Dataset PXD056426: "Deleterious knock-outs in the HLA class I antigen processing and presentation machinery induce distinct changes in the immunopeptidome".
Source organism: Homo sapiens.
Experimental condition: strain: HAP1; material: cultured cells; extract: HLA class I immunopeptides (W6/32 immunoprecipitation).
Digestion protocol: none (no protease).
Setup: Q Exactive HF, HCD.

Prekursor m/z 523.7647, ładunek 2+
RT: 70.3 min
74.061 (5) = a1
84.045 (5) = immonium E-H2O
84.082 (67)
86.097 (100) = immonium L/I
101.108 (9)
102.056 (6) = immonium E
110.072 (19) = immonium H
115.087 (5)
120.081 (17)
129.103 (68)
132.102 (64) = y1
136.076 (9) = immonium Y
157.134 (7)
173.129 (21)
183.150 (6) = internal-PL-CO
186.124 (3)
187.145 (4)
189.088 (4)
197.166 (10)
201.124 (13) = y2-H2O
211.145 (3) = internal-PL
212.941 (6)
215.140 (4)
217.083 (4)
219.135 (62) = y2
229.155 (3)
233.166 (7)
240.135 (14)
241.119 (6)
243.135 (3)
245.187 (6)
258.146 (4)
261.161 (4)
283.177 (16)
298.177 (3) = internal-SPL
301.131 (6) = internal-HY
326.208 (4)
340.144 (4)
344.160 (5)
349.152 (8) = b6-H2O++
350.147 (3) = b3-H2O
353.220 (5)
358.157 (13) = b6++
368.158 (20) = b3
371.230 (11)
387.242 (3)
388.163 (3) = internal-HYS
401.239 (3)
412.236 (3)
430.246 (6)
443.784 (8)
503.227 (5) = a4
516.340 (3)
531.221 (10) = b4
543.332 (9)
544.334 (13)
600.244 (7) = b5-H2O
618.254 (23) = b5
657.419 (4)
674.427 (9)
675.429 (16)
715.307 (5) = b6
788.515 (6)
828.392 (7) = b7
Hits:
1) TEHYSPLSL (confident, 99%)
PTMs: none; Elemental formula: C47H71N11O16; Precursor error: +6.5 ppm; Bonds covered: 6 of 8; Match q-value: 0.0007; Protein: Tetratricopeptide repeat protein 13 (TTC13, Q8NBP0); Species: Homo sapiens; Order not shown by the fragments: T1-H3